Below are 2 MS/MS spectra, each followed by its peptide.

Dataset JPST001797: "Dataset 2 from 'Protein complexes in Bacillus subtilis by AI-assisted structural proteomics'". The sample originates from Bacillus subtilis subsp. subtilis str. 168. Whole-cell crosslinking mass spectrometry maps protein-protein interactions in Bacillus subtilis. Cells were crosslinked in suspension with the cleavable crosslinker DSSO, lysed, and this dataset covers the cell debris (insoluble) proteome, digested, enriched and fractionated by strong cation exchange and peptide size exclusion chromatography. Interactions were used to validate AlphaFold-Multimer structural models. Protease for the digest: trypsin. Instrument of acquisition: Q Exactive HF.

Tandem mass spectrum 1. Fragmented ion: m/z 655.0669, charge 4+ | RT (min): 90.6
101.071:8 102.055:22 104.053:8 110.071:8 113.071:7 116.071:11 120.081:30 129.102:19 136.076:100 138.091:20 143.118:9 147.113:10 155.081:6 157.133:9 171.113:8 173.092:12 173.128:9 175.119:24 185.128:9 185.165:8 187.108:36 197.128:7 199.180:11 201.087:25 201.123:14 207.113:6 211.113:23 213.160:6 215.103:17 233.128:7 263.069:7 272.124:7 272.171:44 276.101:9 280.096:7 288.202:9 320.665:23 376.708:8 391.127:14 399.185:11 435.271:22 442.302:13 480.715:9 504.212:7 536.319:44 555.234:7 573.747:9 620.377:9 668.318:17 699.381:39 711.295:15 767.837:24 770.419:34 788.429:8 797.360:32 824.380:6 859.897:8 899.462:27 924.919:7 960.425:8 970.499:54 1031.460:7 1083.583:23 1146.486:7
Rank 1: M(ox)VHNGIEYADM(ox)QLIAEAYTFLR (very strong, 98%)
Formula: C116H177N29O36S2
Matched intensity: 69%
Bond coverage: 16 of 21
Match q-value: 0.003
Protein match: 6-phosphogluconate dehydrogenase, NAD(+)-dependent, decarboxylating (gntZ, P12013)
Protein's organism: Bacillus subtilis
Measured neutral mass: 2616.238 Da
Residues the ladder does not order: M1-G5, M11-Q12
Ions assigned:
mz,ion
136.076,imm(Y)
970.499,y8
536.319,y4
699.381,y5
770.419,y6
797.360,b7
120.081,imm(F)
899.462,y7
201.087,int(AE)
175.119,y1
767.837,b13++
1083.583,y9
102.055,imm(E)
435.271,y3
668.318,b6
711.295,b12++
391.127,int(DM(ox)Q)
173.092,int(AE-CO)
399.185,b7++
276.101,int(M(ox)Q)
480.715,b8++
288.202,y2
157.133,int(IA-CO)
573.747,b10++
185.128,int(IA)
143.118,int(GI-CO)
101.071,imm(Q)
960.425,b8
376.708,y6-H2O++
104.053,imm(M)
110.071,imm(H)
859.897,b15++
171.113,int(GI)
555.234,b5
263.069,int(DM(ox))
272.124,int(AEA)
1146.486,b10
1031.460,b9
504.212,int(DM(ox)QL)
824.380,b14++

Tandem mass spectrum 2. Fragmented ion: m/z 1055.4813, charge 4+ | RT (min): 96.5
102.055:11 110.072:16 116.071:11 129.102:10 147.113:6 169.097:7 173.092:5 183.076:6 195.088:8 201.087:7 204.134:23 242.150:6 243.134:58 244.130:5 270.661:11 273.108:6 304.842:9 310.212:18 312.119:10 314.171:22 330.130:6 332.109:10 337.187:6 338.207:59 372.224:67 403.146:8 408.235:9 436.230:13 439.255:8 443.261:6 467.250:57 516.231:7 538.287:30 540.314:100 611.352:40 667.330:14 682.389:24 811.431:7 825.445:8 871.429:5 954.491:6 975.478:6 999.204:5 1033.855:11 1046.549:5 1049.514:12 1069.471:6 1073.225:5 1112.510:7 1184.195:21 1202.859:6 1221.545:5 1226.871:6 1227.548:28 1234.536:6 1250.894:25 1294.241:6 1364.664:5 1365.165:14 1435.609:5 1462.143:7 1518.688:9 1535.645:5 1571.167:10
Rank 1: (pyro)-QLLEAESEDAIIDIINQHDKDDDEEEEEEETAPAPAGK (strong, 90%)
Formula: C176H272N44O76
Matched intensity: 66%
Bond coverage: 11 of 37
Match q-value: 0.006
Measured neutral mass: 4217.896 Da
Residues the ladder does not order: Q1-L3, S7-A10, I11-T31, P35-A36
Ions assigned:
mz,ion
540.314,y6
372.224,y4
338.207,b3
243.134,int(LE)
467.250,b4
611.352,y7
538.287,b5
204.134,y2
314.171,int(LEA)
310.212,a3
110.072,imm(H)
667.330,b6
270.661,y6++
102.055,imm(E)
129.102,y1-H2O
312.119,int(EAE-H2O)
332.109,int(SED)
403.146,int(SEDA)
439.255,a4
169.097,int(AP)
201.087,int(EA)
183.076,int(EA-H2O)
1069.471,b10
337.187,int(APAP)
147.113,y1
443.261,y5
330.130,int(EAE)
244.130,int(DK)
173.092,int(TA)